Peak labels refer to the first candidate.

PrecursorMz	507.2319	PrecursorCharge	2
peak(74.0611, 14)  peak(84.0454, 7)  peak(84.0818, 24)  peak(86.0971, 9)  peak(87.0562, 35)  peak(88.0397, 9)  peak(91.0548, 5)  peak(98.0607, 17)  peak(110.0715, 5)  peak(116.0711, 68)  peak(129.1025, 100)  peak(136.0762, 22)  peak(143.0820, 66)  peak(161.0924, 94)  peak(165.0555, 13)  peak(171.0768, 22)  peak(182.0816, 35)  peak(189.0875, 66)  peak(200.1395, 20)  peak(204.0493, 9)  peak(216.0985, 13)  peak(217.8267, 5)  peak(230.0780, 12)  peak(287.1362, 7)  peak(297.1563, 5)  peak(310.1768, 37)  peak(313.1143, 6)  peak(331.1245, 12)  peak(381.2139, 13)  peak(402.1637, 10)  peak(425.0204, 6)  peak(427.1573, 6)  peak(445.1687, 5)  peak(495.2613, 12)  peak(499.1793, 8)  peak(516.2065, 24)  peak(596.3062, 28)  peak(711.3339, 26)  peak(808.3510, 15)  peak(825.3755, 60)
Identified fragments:
  182.0816 y1
  310.1768 y2
  381.2139 y3
  495.2613 y4
  596.3062 y5
  711.3339 y6
  825.3755 y7
  189.0875 b2
  808.3510 y7-NH3
  171.0768 b2-H2O
  161.0924 a2
  200.1395 internal AK
  216.0985 internal TN
  230.0780 internal ND
  287.1362 internal TNA
  313.1143 internal TND-H2O
  331.1245 internal TND
  402.1637 internal DTNA
  445.1687 internal NDTN
  74.0611 imm. T
  84.0818 imm. K-NH3
  87.0562 imm. N
  88.0397 imm. D
  136.0762 imm. Y
Match: STNDTNAKY [0.99]
Modified residues: none | Formula: C41H64N12O18 | Backbone bonds with an ion: 7 of 8 | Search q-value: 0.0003 | Protein: ADP-ribosylation factor GTPase-activating protein 3 (ARFGAP3, Q9NP61) | Residues: 97-105

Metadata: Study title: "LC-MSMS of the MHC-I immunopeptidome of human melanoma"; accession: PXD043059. In terms of species, the sample is from Homo sapiens. Experimental condition: extract: MHC class I immunoprecipitated peptides. Digestion: none; peptides measured without protease treatment. Which instrument? orbitrap.